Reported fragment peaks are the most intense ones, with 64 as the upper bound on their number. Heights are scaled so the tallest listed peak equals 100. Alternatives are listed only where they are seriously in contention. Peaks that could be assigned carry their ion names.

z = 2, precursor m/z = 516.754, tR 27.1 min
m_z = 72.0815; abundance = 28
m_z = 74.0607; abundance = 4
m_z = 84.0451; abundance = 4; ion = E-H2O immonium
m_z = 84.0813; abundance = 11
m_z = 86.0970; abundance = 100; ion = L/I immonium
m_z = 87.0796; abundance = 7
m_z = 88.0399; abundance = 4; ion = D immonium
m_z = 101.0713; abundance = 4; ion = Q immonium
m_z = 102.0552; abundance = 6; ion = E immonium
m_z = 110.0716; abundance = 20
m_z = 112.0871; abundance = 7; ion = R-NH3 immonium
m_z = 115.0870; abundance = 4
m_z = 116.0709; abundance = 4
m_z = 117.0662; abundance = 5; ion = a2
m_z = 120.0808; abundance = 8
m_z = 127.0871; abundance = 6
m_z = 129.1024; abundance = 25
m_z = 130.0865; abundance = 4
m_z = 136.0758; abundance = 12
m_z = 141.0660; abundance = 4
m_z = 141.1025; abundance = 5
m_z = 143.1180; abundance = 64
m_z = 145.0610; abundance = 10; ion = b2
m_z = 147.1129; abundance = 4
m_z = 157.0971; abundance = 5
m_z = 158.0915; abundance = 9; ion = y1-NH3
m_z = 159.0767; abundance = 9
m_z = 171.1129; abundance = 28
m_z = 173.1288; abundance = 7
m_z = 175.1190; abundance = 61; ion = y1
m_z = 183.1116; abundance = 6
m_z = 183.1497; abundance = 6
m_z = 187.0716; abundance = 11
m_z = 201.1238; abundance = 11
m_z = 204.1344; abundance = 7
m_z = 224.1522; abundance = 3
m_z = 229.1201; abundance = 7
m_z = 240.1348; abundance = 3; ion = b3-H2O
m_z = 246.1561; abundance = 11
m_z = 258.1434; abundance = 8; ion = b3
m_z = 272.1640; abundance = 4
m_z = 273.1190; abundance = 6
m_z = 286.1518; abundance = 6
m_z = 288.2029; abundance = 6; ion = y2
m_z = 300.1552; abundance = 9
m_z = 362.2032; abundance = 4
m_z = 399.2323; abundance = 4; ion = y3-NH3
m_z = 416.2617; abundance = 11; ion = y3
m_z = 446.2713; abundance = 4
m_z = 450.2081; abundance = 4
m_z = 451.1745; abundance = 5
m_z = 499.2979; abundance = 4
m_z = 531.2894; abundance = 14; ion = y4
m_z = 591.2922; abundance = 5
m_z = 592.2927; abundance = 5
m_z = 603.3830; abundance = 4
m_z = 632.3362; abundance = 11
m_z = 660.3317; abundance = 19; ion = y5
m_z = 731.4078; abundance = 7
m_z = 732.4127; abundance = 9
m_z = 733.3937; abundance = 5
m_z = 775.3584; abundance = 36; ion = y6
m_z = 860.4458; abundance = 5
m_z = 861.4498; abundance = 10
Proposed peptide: SGLDEDQLR (very high)
PTMs: none
Calculated monoisotopic mass: 1031.4884 Da
Share of listed intensity explained: 42%
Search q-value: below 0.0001
Order not shown by the fragments: S1-G2

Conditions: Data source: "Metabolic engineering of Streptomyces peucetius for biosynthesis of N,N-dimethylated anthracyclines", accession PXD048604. The origin of the sample is Streptomyces peucetius subsp. caesius. Proteins were digested with trypsin. Instrument: Q Exactive HF (fragmentation by HCD).